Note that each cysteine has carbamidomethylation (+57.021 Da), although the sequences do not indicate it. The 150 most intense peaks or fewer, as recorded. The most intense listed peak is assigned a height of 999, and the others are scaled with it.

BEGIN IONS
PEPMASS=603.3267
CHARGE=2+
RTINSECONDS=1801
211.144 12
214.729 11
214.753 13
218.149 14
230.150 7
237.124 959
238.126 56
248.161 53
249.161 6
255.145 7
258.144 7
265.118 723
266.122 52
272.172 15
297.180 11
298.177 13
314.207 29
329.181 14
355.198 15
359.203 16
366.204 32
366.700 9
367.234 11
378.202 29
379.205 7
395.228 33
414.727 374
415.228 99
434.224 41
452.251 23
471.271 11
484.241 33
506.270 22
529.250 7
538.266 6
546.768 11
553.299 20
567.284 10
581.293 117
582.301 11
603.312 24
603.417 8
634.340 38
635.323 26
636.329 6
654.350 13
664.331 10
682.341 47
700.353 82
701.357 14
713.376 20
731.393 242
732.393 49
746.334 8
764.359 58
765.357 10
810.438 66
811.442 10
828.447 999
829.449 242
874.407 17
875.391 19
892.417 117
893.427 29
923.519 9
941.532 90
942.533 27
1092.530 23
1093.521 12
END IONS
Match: TYIPPK(+72.02)GETK, 75%
Neutral mass: 1204.639 Da
Fragment ions: 248.161 is y2 | 434.224 is y4 | 634.340 is y5 | 731.393 is y6 | 366.204 is y6²⁺ | 828.447 is y7 | 414.727 is y7²⁺ | 941.532 is y8 | 471.271 is y8²⁺ | 265.118 is b2 | 378.202 is b3 | 230.150 is y2-H2O | 810.438 is y7-H2O | 923.519 is y8-H2O | 237.124 is a2 | 211.144 is int(IP) | 258.144 is int(K(+72.02)G) | 298.177 is int(PK(+72.02)) | 355.198 is int(PK(+72.02)G) | 395.228 is int(PPK(+72.02)) | 452.251 is int(PPK(+72.02)G) | 484.241 is int(PK(+72.02)GE) | 581.293 is int(PPK(+72.02)GE) | 682.341 is int(PPK(+72.02)GET) | 238.126 is a2 M+1 | 249.161 is y2 M+1 | 266.122 is b2 M+1 | 379.205 is b3 M+1 | 415.228 is y7²⁺ M+1 | 582.301 is int(PPK(+72.02)GE) M+1 | 732.393 is y6 M+1 | 811.442 is y7-H2O M+1 | 829.449 is y7 M+1 | 942.533 is y8 M+1

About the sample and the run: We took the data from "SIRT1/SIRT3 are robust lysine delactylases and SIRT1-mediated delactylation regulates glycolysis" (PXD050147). The sample comes from Homo sapiens. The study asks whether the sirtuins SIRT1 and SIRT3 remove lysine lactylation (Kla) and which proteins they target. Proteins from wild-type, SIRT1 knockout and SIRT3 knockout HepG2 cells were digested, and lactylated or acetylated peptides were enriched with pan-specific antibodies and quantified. The sample: strain: HepG2; material: cells; health: hepatoblastoma; genotype: SIRT1 knockout; extract: lysine lactylation peptide enrichment (pan anti-Kla). Proteolysis: trypsin. How were the spectra acquired? On Q Exactive HF, using HCD.